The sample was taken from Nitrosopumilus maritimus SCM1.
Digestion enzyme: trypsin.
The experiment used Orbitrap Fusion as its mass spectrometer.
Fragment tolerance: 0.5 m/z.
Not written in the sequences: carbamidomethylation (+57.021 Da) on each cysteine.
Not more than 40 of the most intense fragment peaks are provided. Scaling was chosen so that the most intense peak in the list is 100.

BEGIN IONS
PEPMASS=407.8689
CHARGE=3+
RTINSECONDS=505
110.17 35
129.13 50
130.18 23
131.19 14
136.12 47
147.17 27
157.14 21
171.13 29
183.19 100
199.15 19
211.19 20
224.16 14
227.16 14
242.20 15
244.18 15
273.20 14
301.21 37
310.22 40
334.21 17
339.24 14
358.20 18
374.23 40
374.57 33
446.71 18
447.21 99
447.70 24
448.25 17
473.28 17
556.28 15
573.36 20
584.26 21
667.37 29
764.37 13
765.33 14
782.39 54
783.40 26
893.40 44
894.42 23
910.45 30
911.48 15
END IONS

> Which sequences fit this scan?
1. TPIQDGYHYK, firm, 99%

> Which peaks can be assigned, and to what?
[(447.21, "y3"), (782.39, "y6"), (129.13, "y1-H2O"), (136.12, "imm(Y)"), (310.22, "y2"), (374.23, "y9(3+)"), (110.17, "imm(H)"), (910.45, "y7"), (171.13, "a2"), (667.37, "y5"), (147.17, "y1"), (783.40, "y6 M+1"), (199.15, "b2"), (446.71, "y7-H2O(2+)"), (334.21, "y5(2+)"), (911.48, "y7 M+1"), (765.33, "y6-NH3"), (224.16, "y3(2+)"), (764.37, "y6-H2O")]

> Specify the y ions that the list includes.
y1, y2, y3, y5, y6, y7 and y9.